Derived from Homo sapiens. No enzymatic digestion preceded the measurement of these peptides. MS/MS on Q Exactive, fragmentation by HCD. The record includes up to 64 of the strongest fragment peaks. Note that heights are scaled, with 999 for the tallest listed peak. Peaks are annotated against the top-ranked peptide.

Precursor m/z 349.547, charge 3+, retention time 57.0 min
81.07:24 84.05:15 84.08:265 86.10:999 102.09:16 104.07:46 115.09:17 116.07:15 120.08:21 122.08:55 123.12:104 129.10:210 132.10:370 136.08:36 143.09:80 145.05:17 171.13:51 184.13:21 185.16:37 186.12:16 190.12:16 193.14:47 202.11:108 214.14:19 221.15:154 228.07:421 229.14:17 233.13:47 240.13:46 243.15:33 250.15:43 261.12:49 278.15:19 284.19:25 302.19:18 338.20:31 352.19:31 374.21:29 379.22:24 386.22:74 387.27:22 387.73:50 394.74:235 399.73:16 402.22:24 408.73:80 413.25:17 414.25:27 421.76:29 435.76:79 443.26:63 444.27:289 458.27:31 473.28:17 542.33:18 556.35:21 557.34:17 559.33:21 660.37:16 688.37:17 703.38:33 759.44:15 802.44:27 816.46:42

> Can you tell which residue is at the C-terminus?
L/I (leucine or isoleucine).

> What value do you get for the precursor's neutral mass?
M = (m/z − 1.00728) × 3 = 1045.619 Da.

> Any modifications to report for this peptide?
Nope.

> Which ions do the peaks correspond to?
  132.10 y1 +L
  443.26 b4
  703.38 b6 +PY
  352.19 b6++
  816.46 b7 +L
  408.73 b7++
  458.27 b8++ +V
  240.13 b2-H2O
  399.73 b7-H2O++
  374.21 internal-PYL
  473.28 internal-PYLV
  84.05 immonium E-H2O
  84.08 immonium K-NH3
  86.10 immonium L/I
  136.08 immonium Y

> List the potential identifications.
KEGKPYLVL - almost certain

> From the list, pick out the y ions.
y1.

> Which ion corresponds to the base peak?
The signal at m/z 86.10 corresponds to immonium L/I, namely the immonium ion of leucine or isoleucine.

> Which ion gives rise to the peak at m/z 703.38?
Peak m/z 703.38 -> b6: the first 6 residues (KEGKPY), charge 1+.

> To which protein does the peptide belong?
Plastin-2 (LCP1, P13796), residues 217 to 225.